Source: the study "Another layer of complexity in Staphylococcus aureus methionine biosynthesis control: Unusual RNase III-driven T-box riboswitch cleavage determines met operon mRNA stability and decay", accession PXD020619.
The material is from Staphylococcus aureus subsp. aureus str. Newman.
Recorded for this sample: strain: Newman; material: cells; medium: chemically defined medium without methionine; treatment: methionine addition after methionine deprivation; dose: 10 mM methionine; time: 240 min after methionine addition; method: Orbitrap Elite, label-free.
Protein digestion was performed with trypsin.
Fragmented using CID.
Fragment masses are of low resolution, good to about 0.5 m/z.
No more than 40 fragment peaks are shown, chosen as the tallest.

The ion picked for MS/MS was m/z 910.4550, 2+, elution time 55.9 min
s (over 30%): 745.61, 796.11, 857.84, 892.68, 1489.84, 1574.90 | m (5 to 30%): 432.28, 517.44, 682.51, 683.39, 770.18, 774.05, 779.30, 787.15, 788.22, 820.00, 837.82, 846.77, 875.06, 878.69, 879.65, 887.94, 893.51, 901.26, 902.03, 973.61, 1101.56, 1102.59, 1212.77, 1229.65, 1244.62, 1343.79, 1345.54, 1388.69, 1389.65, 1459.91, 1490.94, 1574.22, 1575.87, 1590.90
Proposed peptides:
#1 (+57.02)-ATTPYQQYQHIADVK	favoured, 70%
Neutral mass: 1818.895 Da
Ion assignments:
432.28	y4
682.51	y6
683.39	y6 isotope
745.61	y12²⁺
787.15	y13-H2O²⁺
796.11	y13²⁺
846.77	y14²⁺
973.61	y8
1101.56	y9
1102.59	y9 isotope
1212.77	y10-NH3
1229.65	y10
1388.69	b11
1389.65	b11 isotope
1459.91	b12
1489.84	y12
1490.94	y12 isotope
1574.90	b13
1575.87	b13 isotope
1590.90	y13